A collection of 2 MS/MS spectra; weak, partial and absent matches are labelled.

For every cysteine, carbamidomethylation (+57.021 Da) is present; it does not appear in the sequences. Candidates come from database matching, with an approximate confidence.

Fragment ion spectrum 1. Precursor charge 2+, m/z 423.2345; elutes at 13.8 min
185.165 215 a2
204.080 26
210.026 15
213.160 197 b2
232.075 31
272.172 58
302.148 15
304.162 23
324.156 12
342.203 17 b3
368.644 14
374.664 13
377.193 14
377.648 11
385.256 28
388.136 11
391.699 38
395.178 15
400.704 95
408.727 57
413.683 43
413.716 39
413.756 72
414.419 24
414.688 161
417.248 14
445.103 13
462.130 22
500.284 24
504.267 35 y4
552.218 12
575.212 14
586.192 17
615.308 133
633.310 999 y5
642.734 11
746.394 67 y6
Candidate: VIEEVEK [moderate]

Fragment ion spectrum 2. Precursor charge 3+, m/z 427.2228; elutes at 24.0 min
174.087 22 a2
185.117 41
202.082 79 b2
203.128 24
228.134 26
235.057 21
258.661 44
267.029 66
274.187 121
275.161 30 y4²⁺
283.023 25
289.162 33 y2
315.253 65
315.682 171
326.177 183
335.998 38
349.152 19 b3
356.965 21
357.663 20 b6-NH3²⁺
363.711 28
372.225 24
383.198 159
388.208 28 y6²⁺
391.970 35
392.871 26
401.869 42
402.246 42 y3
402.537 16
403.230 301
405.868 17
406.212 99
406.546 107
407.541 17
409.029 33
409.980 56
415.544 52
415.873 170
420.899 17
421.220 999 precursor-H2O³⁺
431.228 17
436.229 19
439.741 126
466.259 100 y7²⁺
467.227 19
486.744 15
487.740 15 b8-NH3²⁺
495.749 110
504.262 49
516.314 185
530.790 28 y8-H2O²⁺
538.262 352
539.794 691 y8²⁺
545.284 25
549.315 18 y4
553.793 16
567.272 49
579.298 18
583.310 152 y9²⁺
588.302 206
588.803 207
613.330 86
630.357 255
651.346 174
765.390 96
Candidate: NSFRPEFLNR [very strong]
Modified residues: none
Calculated mass: 1278.6469 Da
Cleavages seen: 7 of 9
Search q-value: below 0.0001

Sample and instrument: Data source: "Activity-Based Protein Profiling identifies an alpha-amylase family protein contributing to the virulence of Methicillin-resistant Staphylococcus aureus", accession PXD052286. Organism of origin: Staphylococcus aureus. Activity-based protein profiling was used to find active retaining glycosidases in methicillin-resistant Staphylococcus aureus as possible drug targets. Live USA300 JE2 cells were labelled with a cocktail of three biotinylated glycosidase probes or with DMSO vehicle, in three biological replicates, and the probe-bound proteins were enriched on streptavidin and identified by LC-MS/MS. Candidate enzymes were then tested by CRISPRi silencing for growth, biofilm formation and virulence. Proteolysis was carried out with trypsin. Which instrument and fragmentation? LTQ Orbitrap and CID.